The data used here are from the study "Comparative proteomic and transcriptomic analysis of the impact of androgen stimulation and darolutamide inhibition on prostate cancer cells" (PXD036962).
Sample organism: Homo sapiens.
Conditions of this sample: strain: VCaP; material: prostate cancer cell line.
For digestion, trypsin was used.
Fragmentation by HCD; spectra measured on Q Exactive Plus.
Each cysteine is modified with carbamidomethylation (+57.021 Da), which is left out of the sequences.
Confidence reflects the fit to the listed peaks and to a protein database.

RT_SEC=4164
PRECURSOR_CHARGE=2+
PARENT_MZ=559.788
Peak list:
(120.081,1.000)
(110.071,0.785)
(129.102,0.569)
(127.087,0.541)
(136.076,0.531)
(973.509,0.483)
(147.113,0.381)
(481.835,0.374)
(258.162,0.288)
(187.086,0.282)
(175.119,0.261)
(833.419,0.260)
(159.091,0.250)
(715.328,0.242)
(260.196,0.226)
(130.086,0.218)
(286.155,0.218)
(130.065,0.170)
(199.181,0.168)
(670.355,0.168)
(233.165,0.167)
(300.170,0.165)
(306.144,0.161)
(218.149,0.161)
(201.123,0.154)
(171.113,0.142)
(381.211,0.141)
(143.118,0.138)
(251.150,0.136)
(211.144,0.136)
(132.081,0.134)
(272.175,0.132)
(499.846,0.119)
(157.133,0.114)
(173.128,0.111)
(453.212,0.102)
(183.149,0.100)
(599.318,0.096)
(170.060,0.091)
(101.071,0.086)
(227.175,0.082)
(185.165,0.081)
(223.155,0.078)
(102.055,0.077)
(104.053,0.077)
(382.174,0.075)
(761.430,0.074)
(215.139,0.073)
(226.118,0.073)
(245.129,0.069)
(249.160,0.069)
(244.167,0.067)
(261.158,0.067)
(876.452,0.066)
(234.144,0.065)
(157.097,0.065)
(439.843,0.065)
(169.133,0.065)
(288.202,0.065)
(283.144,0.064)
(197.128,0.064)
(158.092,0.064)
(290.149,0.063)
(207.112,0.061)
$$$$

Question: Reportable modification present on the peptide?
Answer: Modifications to report: none.

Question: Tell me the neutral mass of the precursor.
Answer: In daltons, 1117.561, from (m/z − 1.00728) × 2.

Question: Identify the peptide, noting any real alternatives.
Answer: {"VWYAAFYAK": "99%"}

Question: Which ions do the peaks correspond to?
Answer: [(147.113, "y1"), (218.149, "y2"), (381.211, "y3"), (599.318, "y5"), (670.355, "y6"), (833.419, "y7"), (286.155, "b2"), (129.102, "y1-H2O"), (130.086, "y1-NH3"), (201.123, "y2-NH3"), (258.162, "a2"), (290.149, "internal-AAF"), (306.144, "internal-YAA"), (382.174, "internal-AFY"), (453.212, "internal-YAAF"), (120.081, "immonium F"), (136.076, "immonium Y"), (159.091, "immonium W")]

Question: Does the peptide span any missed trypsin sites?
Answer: No missed sites.

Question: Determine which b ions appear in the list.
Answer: b2.